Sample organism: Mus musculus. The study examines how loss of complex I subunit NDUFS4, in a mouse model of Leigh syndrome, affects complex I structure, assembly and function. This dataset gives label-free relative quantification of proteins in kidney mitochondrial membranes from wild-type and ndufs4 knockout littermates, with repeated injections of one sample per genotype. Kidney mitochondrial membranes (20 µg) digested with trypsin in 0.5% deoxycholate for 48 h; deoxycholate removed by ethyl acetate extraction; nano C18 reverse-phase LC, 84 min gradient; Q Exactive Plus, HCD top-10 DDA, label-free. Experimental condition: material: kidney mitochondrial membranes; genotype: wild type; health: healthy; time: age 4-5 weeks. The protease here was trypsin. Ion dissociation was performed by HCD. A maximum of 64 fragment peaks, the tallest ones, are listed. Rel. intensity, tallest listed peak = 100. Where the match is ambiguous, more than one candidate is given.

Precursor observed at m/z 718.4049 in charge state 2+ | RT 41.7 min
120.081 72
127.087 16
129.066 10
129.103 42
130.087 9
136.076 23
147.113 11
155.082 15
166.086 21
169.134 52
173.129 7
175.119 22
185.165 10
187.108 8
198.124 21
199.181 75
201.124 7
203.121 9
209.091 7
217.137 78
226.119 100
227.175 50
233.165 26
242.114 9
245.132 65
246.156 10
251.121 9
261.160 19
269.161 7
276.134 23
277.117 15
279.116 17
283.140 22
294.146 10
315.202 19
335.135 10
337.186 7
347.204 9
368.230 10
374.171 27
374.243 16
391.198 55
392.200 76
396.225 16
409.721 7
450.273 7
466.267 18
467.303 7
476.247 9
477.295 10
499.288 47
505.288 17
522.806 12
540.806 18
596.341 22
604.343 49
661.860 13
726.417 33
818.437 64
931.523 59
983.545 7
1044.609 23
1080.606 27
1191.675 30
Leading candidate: IMFLLVDKETAR (near certain, 99%)
PTMs: none; Matched intensity: 54%
Explained peaks:
y1 175.119
y2 246.156
y3 347.204
y4 476.247
y5 604.343
y7 818.437
y7^2 409.721
y8 931.523
y8^2 466.267
y9 1044.609
y9^2 522.806
y10 1191.675
y10^2 596.341
y11^2 661.860
b2 245.132
b3 392.200
b4 505.288
a2 217.137
internal LL-CO 199.181
internal LL 227.175
internal FL-CO 233.165
internal MF-CO 251.121
internal FL 261.160
internal MF 279.116
internal FLL 374.243
F immonium 120.081